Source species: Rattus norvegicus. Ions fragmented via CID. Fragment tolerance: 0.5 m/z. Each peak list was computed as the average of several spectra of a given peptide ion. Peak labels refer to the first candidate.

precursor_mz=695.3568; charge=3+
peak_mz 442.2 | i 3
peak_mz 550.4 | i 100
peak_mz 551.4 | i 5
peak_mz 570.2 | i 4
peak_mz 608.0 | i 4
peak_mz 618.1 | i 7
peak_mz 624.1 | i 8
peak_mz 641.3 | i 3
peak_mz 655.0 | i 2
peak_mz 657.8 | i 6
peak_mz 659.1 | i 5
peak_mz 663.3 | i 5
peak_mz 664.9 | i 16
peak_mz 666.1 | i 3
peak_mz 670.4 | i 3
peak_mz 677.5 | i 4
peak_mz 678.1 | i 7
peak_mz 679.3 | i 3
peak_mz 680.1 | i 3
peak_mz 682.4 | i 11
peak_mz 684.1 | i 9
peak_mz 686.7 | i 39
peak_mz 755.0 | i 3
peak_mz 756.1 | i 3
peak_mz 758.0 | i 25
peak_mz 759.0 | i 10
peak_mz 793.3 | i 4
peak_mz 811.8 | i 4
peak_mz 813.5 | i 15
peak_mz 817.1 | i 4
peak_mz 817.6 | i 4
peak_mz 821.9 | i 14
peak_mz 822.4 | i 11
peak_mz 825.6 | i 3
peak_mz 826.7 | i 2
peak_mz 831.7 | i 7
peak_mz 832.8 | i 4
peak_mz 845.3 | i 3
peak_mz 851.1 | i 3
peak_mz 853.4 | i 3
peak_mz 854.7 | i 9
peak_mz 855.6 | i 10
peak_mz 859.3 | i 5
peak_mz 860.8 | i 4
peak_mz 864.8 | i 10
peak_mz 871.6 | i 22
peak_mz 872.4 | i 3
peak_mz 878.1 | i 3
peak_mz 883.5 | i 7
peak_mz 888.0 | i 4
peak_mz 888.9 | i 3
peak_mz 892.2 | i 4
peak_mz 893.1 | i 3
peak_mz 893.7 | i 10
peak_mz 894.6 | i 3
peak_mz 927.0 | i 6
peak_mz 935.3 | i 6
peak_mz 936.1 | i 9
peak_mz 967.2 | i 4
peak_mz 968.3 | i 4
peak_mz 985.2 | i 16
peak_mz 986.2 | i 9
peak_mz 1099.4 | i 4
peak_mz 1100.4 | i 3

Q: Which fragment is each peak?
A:
y10++: 550.4
y11++: 608.0
y12++: 664.9
y13++: 758.0
y14++: 821.9
y15++: 871.6
y16+++: 624.1
b4: 442.2

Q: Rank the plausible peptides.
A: ITQVQWNDPGAHYSLINK [very strong]

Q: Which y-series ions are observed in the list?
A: y10, y11, y12, y13, y14, y15 and y16.

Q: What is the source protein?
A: Cadherin-17 (Cdh17, P55281), residues 258 to 275.

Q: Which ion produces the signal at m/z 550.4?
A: Ion y10++ is the peak at m/z 550.4: the last 10 residues (PGAHYSLINK), charge 2+.

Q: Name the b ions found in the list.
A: b4.